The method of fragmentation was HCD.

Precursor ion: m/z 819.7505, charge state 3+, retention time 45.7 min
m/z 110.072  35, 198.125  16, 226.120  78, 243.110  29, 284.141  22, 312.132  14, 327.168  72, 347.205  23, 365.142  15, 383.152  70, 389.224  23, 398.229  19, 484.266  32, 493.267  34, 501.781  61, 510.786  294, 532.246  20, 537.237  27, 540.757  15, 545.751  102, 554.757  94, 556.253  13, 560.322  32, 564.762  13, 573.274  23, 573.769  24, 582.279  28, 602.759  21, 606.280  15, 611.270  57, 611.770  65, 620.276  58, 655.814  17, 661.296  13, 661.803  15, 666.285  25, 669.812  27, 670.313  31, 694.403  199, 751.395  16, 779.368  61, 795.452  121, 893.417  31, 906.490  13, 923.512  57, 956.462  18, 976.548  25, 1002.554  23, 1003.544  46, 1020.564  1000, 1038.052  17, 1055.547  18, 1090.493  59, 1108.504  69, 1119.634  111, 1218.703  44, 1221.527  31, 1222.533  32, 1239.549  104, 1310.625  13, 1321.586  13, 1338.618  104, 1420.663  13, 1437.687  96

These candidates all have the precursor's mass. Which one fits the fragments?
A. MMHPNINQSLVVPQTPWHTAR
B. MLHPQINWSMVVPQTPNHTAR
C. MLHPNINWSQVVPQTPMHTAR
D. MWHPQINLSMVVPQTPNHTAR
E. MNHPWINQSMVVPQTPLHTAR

E, that is, MNHPWINQSMVVPQTPLHTAR. Ion types: b and y; matched: 2 for A, 2 for B, 2 for C, 2 for D and 23 for E.

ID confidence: 0.99
Labelled peaks: 1020.564 = y9+ | 510.786 = y9++ | 694.403 = y6+ | 795.452 = y7+ | 1119.634 = y10+ | 1338.618 = b11+ | 1239.549 = b10+ | 545.751 = b9-H2O++ | 1437.687 = b12+ | 554.757 = b9++ | 226.120 = int(PQ) | 327.168 = int(PQT) | 383.152 = b3+ | 1108.504 = b9+ | 611.770 = b10-NH3++ | 501.781 = y9-H2O++ | 779.368 = b6+ | 1090.493 = b9-H2O+ | 620.276 = b10++ | 611.270 = b10-H2O++ | 923.512 = y8+ | 1003.544 = y9-NH3+ | 1218.703 = y11+ | 110.072 = imm(H) | 1222.533 = b10-H2O+ 13C | 560.322 = y10++ | 484.266 = y4+ | 1221.527 = b10-H2O+ | 893.417 = b7+ | 670.313 = b11++ 13C | 243.110 = int(NQ) | 669.812 = b11++ | 666.285 = b5+ | 347.205 = y3+ | 389.224 = y7-H2O++ | 1002.554 = y9-H2O+ | 284.141 = int(PW) | 398.229 = y7++ | 1038.052 = y18++ | 198.125 = int(PQ-CO) | 661.803 = b11-NH3++ 13C | 365.142 = b3-H2O+ | 1321.586 = b11-NH3+ | 1420.663 = b12-NH3+ | 661.296 = b11-NH3++ | 906.490 = y8-NH3+ | 1310.625 = a11+